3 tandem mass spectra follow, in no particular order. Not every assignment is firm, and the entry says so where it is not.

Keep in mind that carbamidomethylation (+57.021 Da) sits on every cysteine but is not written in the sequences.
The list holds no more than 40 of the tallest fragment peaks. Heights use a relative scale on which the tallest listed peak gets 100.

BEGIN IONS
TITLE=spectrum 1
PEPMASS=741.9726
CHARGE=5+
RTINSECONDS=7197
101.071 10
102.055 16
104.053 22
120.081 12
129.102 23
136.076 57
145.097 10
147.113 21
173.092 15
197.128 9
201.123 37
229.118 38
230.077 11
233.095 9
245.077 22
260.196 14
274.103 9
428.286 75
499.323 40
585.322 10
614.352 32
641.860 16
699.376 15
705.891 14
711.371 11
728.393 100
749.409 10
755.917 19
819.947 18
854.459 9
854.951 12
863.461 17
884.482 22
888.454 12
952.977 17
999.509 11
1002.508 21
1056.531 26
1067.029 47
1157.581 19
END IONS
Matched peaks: [(147.113, "y1+"), (260.196, "y2+"), (428.286, "y4+"), (499.323, "y5+"), (614.352, "y6+"), (728.393, "y7+"), (884.482, "y9+"), (999.509, "y10+"), (1056.531, "y11+"), (1157.581, "y12+"), (229.118, "b2+"), (699.376, "b12++"), (755.917, "b13++"), (819.947, "b14++"), (863.461, "b15++"), (1002.508, "b17++"), (1067.029, "b18++"), (129.102, "y1-H2O+"), (711.371, "y7-NH3+"), (854.459, "b15-H2O++"), (854.951, "b15-NH3++"), (201.123, "a2+"), (145.097, "TA-CO internal"), (173.092, "TA internal"), (230.077, "ND internal"), (233.095, "MT internal"), (245.077, "DE internal"), (274.103, "TGD internal"), (101.071, "Imm-Q"), (102.055, "Imm-E"), (104.053, "Imm-M"), (136.076, "Imm-Y")]
Candidate sequences: {"VEPSHKSKIVEYLQSYDEITAMTGDGVNDAPALK": 0.99}
Mass error: +0.6 ppm
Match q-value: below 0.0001
Source protein: Sarcoplasmic/endoplasmic reticulum calcium ATPase 1 (Atp2a1, Q8R429)

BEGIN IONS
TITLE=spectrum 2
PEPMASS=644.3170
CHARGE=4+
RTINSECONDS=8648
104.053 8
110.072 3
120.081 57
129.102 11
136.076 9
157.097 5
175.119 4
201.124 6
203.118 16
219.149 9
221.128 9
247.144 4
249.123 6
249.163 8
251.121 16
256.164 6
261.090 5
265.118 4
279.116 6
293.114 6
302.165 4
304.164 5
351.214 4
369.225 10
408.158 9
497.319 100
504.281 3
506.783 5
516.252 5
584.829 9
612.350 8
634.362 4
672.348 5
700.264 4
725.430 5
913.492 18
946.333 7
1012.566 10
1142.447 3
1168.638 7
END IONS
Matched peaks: [(497.319, "y4+"), (249.163, "y4++"), (612.350, "y5+"), (725.430, "y6+"), (913.492, "y8+"), (1012.566, "y9+"), (506.783, "y9++"), (584.829, "y11++"), (634.362, "y12++"), (279.116, "b2+"), (408.158, "b3+"), (700.264, "b5+"), (946.333, "b7+"), (129.102, "y1-H2O+"), (1142.447, "b9-H2O+"), (251.121, "a2+"), (157.097, "VG internal"), (219.149, "FV-CO internal"), (221.128, "TF-CO internal"), (247.144, "FV internal"), (249.123, "TF internal"), (256.164, "VGV internal"), (261.090, "ME internal"), (265.118, "EY-CO internal"), (293.114, "EY internal"), (304.164, "FVG internal"), (351.214, "PPR internal"), (104.053, "Imm-M"), (120.081, "Imm-F"), (136.076, "Imm-Y")]
Candidate sequences: {"FMEYEMDLTFVGVVGMLDPPRK": 0.99}
Mass error: +0.8 ppm
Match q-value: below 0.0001
Source protein: Sarcoplasmic/endoplasmic reticulum calcium ATPase 1 (Atp2a1, Q8R429)

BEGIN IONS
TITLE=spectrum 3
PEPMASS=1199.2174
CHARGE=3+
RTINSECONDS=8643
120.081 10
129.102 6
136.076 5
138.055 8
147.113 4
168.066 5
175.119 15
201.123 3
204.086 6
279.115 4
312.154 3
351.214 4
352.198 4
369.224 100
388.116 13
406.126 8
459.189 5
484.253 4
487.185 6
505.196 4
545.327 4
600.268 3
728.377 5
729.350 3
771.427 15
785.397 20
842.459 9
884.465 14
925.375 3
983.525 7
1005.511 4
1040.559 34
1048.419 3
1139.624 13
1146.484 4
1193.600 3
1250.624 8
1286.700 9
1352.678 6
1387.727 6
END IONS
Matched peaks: [(175.119, "y1+"), (369.224, "y3+"), (484.253, "y4+"), (728.377, "y6+"), (785.397, "y7+"), (884.465, "y8+"), (983.525, "y9+"), (1040.559, "y10+"), (1139.624, "y11+"), (1286.700, "y12+"), (1387.727, "y13+"), (406.126, "b3+"), (505.196, "b4+"), (925.375, "b15++"), (1048.419, "b17++"), (351.214, "y3-H2O+"), (352.198, "y3-NH3+"), (388.116, "b3-H2O+"), (487.185, "b4-H2O+"), (600.268, "b5-H2O+"), (1146.484, "b19-H2O++"), (120.081, "Imm-F"), (136.076, "Imm-Y")]
Candidate sequences: {"EEM[+15.9949]VLDDSAKFM[+15.9949]EYEMDLTFVGVVGMLDPPR": 0.75, "EEM[+15.9949]VLDDSAKFMEYEM[+15.9949]DLTFVGVVGMLDPPR": 0.25}
The doubt is over which residue is modified.
Source protein: Sarcoplasmic/endoplasmic reticulum calcium ATPase 1 (Atp2a1, Q8R429)

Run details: The sample analysed here came from Mus musculus. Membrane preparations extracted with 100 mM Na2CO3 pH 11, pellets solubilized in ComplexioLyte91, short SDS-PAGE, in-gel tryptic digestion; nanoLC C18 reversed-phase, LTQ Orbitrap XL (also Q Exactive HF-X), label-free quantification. The sample: genotype: wild type; material: skeletal muscle; extract: integral membrane fraction (carbonate-extracted); time: adult. Protease: trypsin.